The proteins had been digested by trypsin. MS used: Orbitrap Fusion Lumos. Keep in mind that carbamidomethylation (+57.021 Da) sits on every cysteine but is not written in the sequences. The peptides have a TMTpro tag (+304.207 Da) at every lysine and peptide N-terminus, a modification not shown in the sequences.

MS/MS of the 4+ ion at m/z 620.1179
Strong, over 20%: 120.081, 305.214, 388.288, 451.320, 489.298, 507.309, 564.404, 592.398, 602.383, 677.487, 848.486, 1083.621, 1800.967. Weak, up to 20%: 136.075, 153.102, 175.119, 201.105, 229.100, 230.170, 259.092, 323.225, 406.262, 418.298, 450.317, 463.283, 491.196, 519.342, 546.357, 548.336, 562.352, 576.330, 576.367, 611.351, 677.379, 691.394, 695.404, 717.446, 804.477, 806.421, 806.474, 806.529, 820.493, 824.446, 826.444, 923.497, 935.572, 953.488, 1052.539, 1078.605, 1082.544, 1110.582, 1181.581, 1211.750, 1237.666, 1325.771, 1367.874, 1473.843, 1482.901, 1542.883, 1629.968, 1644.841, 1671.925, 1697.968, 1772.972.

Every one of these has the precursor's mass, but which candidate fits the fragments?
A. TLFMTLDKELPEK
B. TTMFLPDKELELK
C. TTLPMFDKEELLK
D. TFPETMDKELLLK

C
Matched b and y ions: 4 for A, 12 for B, 16 for C and 6 for D.

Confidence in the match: 0.99
Annotated peaks:
y1 +K: 451.32
y2 +L: 564.40
y3 +L: 677.49
y4 +E: 806.53
y5 +E: 935.57
y6 +K: 1367.87
y7 +D: 1482.90
y8 +F: 1629.97
b1 +T: 406.26
b2 +T: 507.31
b4 +LP: 717.45
b5 +M: 848.49
b7 +FD: 1110.58
b8 +K: 1542.88
b9 +E: 1671.93
b10 +E: 1800.97
b2-H2O: 489.30
b3-H2O: 602.38
a3: 592.40
a5: 820.49
a10: 1772.97
int(PM-CO): 201.11
int(PM): 229.10
int(EE): 259.09
int(PMFD): 491.20
int(DK): 548.34
int(KE): 562.35
int(DKE): 677.38
int(KEE): 691.39
int(FDK): 695.40
int(KEEL): 804.48
int(DKEE): 806.42
int(FDKE): 824.45
int(MFDK): 826.44
int(PMFDK): 923.50
int(PMFDKE): 1052.54
F immonium: 120.08
tag ion: 305.21